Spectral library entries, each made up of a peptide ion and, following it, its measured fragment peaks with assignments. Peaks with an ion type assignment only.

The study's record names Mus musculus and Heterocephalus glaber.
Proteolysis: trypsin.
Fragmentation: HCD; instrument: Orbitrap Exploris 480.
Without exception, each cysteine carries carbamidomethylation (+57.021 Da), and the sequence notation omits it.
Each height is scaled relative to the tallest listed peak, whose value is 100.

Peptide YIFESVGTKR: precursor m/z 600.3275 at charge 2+
120.08 (10%) (F immonium),
136.08 (35%) (Y immonium),
249.16 (53%) (a2),
277.15 (14%) (b2),
461.28 (13%) (y4),
560.36 (10%) (y5),
630.36 (10%) (y6-17),
647.38 (31%) (y6),
776.43 (31%) (y7),
923.50 (100%) (y8)
Estimated confidence: confident

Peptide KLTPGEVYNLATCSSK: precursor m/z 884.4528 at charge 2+
129.10 (56%) (y1-18),
136.08 (5%) (Y immonium),
147.11 (9%) (y1),
185.13 (24%) (int LA),
199.11 (5%) (int TP),
224.18 (9%) (b2-18),
225.16 (6%) (b2-17),
234.15 (13%) (y2),
242.19 (19%) (b2),
284.12 (15%) (int PGE),
315.24 (10%) (a3),
321.18 (14%) (y3),
325.23 (10%) (b3-18),
326.21 (6%) (b3-17),
343.23 (55%) (b3),
383.19 (14%) (int PGEV),
481.21 (20%) (y4),
582.26 (30%) (y5),
626.35 (7%) (b6),
653.29 (32%) (y6),
713.34 (22%) (y13^2),
763.87 (26%) (y14^2),
764.36 (39%) (y14^2 M+1),
766.38 (16%) (y7),
875.44 (13%) (precursor-18^2),
875.95 (27%) (precursor-17^2),
880.42 (27%) (y8),
1043.49 (40%) (y9),
1142.56 (20%) (y10),
1271.61 (8%) (y11),
1328.62 (14%) (y12),
1408.64 (7%) (y13-17),
1425.67 (100%) (y13),
1526.72 (18%) (y14)
Estimated confidence: confident

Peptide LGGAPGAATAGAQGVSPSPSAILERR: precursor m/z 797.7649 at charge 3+
155.08 (3%) (int PG),
171.11 (5%) (b2),
175.12 (4%) (y1),
226.12 (9%) (int GAP),
228.13 (28%) (b3),
271.18 (13%) (a4),
297.16 (6%) (int APGA),
299.17 (7%) (b4),
331.22 (3%) (y2),
398.20 (3%) (int PGAAT),
469.24 (2%) (int PGAATA),
563.33 (2%) (y10^2),
606.84 (5%) (y11^2),
684.88 (6%) (y13^2),
740.41 (2%) (y14-17^2),
748.91 (6%) (y14^2),
784.43 (4%) (y15^2),
812.94 (24%) (y16^2),
848.46 (19%) (y17^2),
890.47 (2%) (y18-17^2),
898.99 (24%) (y18^2),
934.50 (23%) (y19^2),
970.02 (11%) (y20^2),
990.03 (3%) (y21-17^2),
998.54 (28%) (y21^2),
1038.06 (4%) (y22-18^2),
1038.55 (6%) (y22-17^2),
1047.06 (100%) (y22^2),
1139.61 (11%) (y25^2),
1195.64 (3%) (y11-17)
Estimated confidence: confident

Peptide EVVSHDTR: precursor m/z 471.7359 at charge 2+
110.07 (10%) (H immonium),
175.12 (14%) (y1),
201.12 (70%) (a2),
229.12 (24%) (b2),
276.17 (80%) (y2),
308.15 (31%) (y5^2),
357.68 (18%) (y6^2),
391.19 (15%) (y3),
462.73 (19%) (precursor-18^2),
528.26 (29%) (y4),
615.29 (100%) (y5),
714.36 (82%) (y6)
Estimated confidence: confident

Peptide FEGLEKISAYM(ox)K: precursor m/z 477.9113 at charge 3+
120.08 (100%) (F immonium),
129.10 (31%) (y1-18),
130.09 (4%) (y1-17),
136.08 (8%) (Y immonium),
143.12 (12%) (int GL-28),
147.11 (8%) (y1),
171.11 (7%) (int GL),
187.07 (3%) (int EG),
230.15 (6%) (y2-64),
249.12 (35%) (a2),
277.12 (10%) (b2),
294.15 (10%) (y2),
300.15 (4%) (int EGL),
322.14 (3%) (int SAY),
334.14 (5%) (b3),
393.21 (3%) (y3-64),
396.74 (3%) (y7-64^2),
428.73 (4%) (y7^2),
457.21 (6%) (y3),
493.26 (3%) (y8^2),
528.25 (4%) (y4),
546.31 (16%) (y10-64^2),
551.28 (13%) (y5-64),
578.31 (9%) (y10^2),
610.83 (6%) (y11-64^2),
615.28 (20%) (y5),
633.82 (6%) (y11-18^2),
642.83 (6%) (y11^2),
664.36 (12%) (y6-64),
728.36 (13%) (y6),
792.46 (9%) (y7-64),
856.46 (7%) (y7),
921.50 (5%) (y8-64)
Estimated confidence: confident